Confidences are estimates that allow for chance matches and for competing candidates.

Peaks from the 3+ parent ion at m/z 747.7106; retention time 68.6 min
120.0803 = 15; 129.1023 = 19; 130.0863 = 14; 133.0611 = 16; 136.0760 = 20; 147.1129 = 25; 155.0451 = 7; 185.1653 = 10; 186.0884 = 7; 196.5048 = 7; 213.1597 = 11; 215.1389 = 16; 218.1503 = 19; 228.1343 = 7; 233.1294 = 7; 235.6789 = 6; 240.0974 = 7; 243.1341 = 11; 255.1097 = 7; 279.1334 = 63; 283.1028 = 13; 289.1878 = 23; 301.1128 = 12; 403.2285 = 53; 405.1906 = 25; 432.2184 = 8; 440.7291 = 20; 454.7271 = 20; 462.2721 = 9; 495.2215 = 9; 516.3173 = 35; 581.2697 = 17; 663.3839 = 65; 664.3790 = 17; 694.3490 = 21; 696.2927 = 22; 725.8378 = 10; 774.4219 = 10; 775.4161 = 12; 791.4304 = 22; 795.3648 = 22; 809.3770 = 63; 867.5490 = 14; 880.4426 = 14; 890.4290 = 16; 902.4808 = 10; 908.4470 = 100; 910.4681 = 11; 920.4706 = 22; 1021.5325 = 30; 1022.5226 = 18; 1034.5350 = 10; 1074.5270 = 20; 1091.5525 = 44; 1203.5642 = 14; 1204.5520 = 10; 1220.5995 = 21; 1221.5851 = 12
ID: LGEH(ox)NIEVLEGNEQFINAAK
Estimated confidence: 0.65
Competing matches: none of these, probability 0.35
Assigned peaks: y1 at 147.1129, y2 at 218.1503, y3 at 289.1878, y4 at 403.2285, y5 at 516.3173, y6 at 663.3839, y7 at 791.4304, y8 at 920.4706, y9 at 1034.5350, y10 at 1091.5525, y11 at 1220.5995, b7 at 809.3770, b7^2 at 405.1906, b8 at 908.4470, b8^2 at 454.7271, b9 at 1021.5325, b13^2 at 725.8378, y1-18 at 129.1023, y1-17 at 130.0863, y7-17 at 774.4219, y8-18 at 902.4808, y10-17 at 1074.5270, y11-17 at 1203.5642, b8-18 at 890.4290, int. VL-28 at 185.1653, int. NA at 186.0884, int. VL at 213.1597, int. IE-28 at 215.1389, int. NI at 228.1343, int. IE at 243.1341, int. EH(ox)-28 at 255.1097, int. EH(ox) at 283.1028, int. EGN at 301.1128, imm. F at 120.0803

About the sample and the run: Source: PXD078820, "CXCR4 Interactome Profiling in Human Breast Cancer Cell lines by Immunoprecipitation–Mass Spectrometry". The sample derives from Homo sapiens. The study maps proteins interacting with the chemokine receptor CXCR4 in human breast cancer cell lines by immunoprecipitation–mass spectrometry. CXCR4 pull-downs were done in MDA-MB-231 cells (control, wild-type CXCR4 overexpression, Δ242–248 CXCR4 overexpression) and HCC70 cells (control, wild-type CXCR4 overexpression), each with matched IgG control pull-downs. Enzymatic digestion was performed using trypsin. Acquisition details: instrument Q Exactive HF, fragmentation HCD.